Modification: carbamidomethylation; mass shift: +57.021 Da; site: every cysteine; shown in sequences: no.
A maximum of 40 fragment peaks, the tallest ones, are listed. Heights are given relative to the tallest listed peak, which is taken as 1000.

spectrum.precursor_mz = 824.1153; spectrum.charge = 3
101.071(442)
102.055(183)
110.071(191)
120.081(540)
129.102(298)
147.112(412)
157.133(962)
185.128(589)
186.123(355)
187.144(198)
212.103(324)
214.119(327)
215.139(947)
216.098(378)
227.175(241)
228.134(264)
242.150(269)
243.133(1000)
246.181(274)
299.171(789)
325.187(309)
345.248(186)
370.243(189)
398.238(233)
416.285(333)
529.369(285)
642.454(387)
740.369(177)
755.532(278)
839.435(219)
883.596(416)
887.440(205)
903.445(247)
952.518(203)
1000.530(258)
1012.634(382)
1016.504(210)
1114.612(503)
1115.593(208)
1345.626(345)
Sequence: IEETIDRETSGNLEQLLLAVVK
Confidence: 0.99
Mods: none | Calculated mass: 2469.3326 Da | Error: -3.5 ppm | Bond coverage: 11 of 21 | Protein match: Annexin A5 (ANXA5, P08758) | Position in protein: 221-242 | Order not fixed by the main ion series: I1-E2, E3-N12
Fragment annotation: 147.112 y1 | 246.181 y2 | 345.248 y3 | 416.285 y4 | 529.369 y5 | 642.454 y6 | 755.532 y7 | 883.596 y8 | 1012.634 y9 | 1114.612 y20++ | 243.133 b2 | 1345.626 b12 | 129.102 y1-H2O | 215.139 a2 | 157.133 internal LA-CO | 185.128 internal LA | 227.175 internal LL | 228.134 internal NL | 242.150 internal QL | 101.071 imm Q | 102.055 imm E

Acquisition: Derived from Homo sapiens. The method of fragmentation was HCD.